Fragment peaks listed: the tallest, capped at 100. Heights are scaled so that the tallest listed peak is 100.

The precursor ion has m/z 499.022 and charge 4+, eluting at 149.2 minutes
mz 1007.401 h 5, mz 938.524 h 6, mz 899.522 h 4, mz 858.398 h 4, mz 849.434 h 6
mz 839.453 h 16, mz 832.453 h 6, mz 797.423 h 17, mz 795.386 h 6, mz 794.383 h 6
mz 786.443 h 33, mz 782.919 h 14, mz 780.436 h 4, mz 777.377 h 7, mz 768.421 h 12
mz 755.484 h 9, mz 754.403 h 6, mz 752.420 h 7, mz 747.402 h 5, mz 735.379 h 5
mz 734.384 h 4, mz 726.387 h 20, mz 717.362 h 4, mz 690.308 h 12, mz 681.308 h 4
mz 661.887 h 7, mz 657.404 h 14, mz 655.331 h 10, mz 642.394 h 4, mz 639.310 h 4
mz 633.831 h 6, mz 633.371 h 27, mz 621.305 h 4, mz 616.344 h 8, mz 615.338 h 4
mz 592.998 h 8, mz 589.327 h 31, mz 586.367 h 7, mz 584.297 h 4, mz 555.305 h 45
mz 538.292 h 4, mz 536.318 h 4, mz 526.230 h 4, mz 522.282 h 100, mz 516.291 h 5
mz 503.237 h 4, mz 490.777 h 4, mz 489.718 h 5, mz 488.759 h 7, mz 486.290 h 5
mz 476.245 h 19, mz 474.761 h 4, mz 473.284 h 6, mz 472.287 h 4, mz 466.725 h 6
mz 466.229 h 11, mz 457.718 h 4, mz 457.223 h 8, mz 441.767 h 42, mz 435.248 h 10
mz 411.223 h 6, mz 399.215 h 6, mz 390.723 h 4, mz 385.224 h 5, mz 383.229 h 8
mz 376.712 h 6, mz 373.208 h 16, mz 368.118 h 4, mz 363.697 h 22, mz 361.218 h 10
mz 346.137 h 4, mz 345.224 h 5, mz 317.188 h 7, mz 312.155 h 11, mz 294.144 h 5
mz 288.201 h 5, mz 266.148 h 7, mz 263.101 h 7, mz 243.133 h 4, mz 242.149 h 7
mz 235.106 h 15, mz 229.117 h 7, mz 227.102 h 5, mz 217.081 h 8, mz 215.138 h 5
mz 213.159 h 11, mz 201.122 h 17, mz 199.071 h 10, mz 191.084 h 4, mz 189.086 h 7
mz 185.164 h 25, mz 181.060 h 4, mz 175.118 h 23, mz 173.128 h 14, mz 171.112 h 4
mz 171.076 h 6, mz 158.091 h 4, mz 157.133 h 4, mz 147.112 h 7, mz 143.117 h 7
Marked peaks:
m/z 158.091: y1-17
m/z 175.118: y1
m/z 189.086: a2
m/z 199.071: b2-18
m/z 217.081: b2
m/z 242.149: internal VAA
m/z 312.155: b3-18
m/z 361.218: y3
m/z 363.697: y6^2
m/z 399.215: y7^2
m/z 411.223: b4-18
m/z 476.245: y4
m/z 522.282: y14^3
m/z 555.305: y15^3
m/z 589.327: y5
m/z 592.998: y16^3
m/z 633.831: y11^2
m/z 726.387: y6
m/z 747.402: y13^2
m/z 782.919: y14^2
m/z 797.423: y7
m/z 832.453: y15^2
Rank 1: ESLVAARPQMIAHLDSVR
Confidence: 0.99
PTMs: none | Chemical formula: C85H145N27O26S | Monoisotopic mass: 1992.0575 Da | Explained intensity: 39% | Bond coverage: 11 of 17 | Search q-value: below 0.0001 | Observed mass: 1992.059 Da | Order not fixed by the main ion series: E1-S2, A6-R7, P8-I11, S16-V17

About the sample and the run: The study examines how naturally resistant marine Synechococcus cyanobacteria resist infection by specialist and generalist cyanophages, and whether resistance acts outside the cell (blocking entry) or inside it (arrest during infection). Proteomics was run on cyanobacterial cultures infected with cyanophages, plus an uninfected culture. Experimental condition: organism: Synechococcus; treatment: cyanophage infection. The digestion used trypsin. Spectra were acquired by HCD fragmentation; the instrument was Q Exactive.